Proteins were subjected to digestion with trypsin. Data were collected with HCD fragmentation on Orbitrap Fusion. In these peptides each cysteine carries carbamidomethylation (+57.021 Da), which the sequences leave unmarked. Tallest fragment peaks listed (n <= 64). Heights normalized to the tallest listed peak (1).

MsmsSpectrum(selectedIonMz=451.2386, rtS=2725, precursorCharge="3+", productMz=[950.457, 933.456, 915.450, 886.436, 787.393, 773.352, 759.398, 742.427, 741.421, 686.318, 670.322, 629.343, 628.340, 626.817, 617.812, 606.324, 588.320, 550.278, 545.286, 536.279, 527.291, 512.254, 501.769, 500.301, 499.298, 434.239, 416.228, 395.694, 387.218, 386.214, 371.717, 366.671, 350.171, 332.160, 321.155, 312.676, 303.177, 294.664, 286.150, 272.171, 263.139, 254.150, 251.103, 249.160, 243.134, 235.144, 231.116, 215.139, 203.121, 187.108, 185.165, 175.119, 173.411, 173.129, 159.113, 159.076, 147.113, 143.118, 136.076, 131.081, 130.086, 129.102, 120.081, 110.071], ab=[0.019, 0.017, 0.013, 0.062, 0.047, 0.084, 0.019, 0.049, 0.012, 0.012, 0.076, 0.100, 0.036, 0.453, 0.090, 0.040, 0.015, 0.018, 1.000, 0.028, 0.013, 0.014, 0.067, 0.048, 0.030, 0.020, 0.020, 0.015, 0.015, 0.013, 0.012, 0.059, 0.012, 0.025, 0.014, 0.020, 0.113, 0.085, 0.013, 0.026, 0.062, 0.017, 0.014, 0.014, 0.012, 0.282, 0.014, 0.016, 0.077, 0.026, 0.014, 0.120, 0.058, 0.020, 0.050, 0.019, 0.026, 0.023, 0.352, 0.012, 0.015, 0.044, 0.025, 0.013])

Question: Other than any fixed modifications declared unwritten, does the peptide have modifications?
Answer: No modification to report.

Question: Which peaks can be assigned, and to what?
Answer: y1 at 175.119; y2 at 303.177; y4 at 588.320; y4++ at 294.664; y6++ at 395.694; y8++ at 501.769; y9++ at 545.286; y10++ at 626.817; b2 at 263.139; b3 at 350.171; y2-NH3 at 286.150; y5-NH3 at 686.318; y6-NH3 at 773.352; y7-NH3 at 886.436; y9-H2O++ at 536.279; y10-H2O++ at 617.812; b3-H2O at 332.160; a2 at 235.144; internal-SV-CO at 159.113; internal-SV at 187.108; internal-YS at 251.103; Imm-Y at 136.076

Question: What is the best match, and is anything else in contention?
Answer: VYSVLSDREQR
Assignment confidence: high